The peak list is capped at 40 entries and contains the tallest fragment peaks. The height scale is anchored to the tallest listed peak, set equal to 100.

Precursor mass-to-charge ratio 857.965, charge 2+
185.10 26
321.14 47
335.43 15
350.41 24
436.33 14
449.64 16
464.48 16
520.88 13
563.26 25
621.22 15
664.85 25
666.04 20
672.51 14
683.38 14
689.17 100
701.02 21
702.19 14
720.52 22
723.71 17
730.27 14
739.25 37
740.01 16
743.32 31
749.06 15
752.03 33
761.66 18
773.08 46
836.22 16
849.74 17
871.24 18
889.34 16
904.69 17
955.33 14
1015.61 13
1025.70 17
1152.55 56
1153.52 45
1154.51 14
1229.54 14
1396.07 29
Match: LVHNVHNHITNDK(+8)R(+10)
Conf.: very strong, 99%
Modified residues: a heavy SILAC label on K13 and a heavy SILAC label on R14
Formula: C60[13C]12H117N21[15N]6O21
Theoretical neutral mass: 1713.9142 Da
Share of listed intensity explained: 29%
Source protein: Uncharacterized protein C14orf93 (C14orf93, Q9H972)
Species: Homo sapiens
Neutral mass: 1713.915 Da
Order not fixed by the main ion series: L1-V2, H3-V5, N7-N11, K13-R14
Fragment assignments: 185.10 = y1 or a2, 321.14 = y2, 436.33 = y3, 563.26 = b5, 683.38 = b6-NH3, 752.03 = y12^2, 1015.61 = y8, 1152.55 = y9, 1153.52 = y9 13C

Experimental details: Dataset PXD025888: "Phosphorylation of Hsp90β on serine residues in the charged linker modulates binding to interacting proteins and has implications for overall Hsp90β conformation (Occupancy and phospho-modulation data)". The sample is from Homo sapiens. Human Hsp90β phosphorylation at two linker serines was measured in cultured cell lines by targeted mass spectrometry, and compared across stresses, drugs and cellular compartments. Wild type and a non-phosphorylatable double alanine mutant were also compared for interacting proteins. What were the spectra measured on? Orbitrap Fusion. Expect fragment mass errors of up to 0.5 m/z.